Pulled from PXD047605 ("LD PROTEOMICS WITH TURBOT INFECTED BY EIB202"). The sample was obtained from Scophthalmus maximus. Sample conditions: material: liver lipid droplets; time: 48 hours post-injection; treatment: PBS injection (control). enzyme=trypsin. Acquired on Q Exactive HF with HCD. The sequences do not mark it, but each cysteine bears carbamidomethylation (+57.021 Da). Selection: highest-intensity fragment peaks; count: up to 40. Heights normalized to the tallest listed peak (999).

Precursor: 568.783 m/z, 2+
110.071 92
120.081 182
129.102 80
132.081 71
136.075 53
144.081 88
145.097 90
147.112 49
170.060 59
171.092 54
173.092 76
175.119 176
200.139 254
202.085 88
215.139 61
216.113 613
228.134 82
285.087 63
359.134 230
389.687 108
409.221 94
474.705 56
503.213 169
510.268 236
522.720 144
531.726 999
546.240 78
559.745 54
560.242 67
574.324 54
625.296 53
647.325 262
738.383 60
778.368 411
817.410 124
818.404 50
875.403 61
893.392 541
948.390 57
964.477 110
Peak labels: 120.08 -> imm. F; 129.10 -> y1-H2O; 145.10 -> a2; 147.11 -> y1; 173.09 -> b2; 574.32 -> y5; 817.41 -> y7; 964.48 -> y8
Plausible peptides:
1) ATFDQLEQGK	probable, 90%
Mods: none; Monoisotopic mass: 1135.5510 Da